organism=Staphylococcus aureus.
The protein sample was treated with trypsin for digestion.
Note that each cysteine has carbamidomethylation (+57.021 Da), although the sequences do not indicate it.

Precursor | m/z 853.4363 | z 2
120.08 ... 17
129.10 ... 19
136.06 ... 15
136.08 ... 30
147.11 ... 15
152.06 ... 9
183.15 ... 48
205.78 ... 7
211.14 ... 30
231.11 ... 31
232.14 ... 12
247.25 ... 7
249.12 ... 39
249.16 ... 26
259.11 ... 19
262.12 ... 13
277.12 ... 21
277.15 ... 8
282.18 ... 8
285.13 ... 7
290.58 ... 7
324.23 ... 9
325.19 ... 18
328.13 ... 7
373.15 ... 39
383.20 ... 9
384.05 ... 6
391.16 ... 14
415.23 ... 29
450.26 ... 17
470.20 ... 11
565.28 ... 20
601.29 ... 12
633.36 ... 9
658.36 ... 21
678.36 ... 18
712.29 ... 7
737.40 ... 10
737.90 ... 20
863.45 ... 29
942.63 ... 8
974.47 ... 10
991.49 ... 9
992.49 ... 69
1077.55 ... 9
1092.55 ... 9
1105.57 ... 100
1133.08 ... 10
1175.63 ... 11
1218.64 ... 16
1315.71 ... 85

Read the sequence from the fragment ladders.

The precursor at m/z 853.4363 with charge 2+ has a neutral mass of 1704.858 Da.

With water plus a proton (19.018) as the starting point, the y ladder from the C-terminus reads:
y1 147.11: +128.09 = K
y ion 450.26: +303.15 = perhaps F + R, or M(+15.99) + R (order unknown)
y ion 565.28: +115.02 = D
y ion 678.36: +113.08 = L/I
y ion 863.45: +185.09 = perhaps A + N, or G + Q (order unknown)
y ion 992.49: +129.04 = E
y ion 1105.57: +113.08 = L/I
y ion 1315.71: +210.14 = perhaps L/I + P (order unknown)
Spacing between the final y ion and MH+: 390.16 = a gap (residues unknown)

b series, N-terminal residue first, counted from a proton (1.007):
b2 277.12: +276.11 = perhaps E + F (order unknown)
b3 391.16: +114.04 = N
b5 601.29: +210.13 = perhaps L/I + P (order unknown)

That gives <276.11>N<210.13>LE<185.09>LD<303.15>K; these steps do not settle the rest. L is written for L/I.

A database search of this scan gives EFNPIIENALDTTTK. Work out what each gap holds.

Gap 276.11 -> EF (276.111)
Gap 210.13 -> PI (210.137)
Gap 185.09 -> NA (185.080)
Gap 303.15 -> TTT (303.143)
Its calculated mass is 1704.857 Da, and the precursor gives 1704.858.

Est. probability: 0.99
Marked peaks: 120.08 immonium F | 129.10 y1-H2O | 147.11 y1 | 183.15 int. PI-CO | 211.14 int. PI | 249.12 a2 | 259.11 b2-H2O | 262.12 int. FN | 277.12 b2 | 324.23 int. PII | 325.19 int. NPI | 373.15 b3-H2O | 391.16 b3 | 450.26 y4 | 470.20 b4-H2O | 565.28 y5 | 601.29 b5 | 658.36 y12(2+) | 678.36 y6 | 863.45 y8 | 992.49 y9 | 1105.57 y10 | 1315.71 y12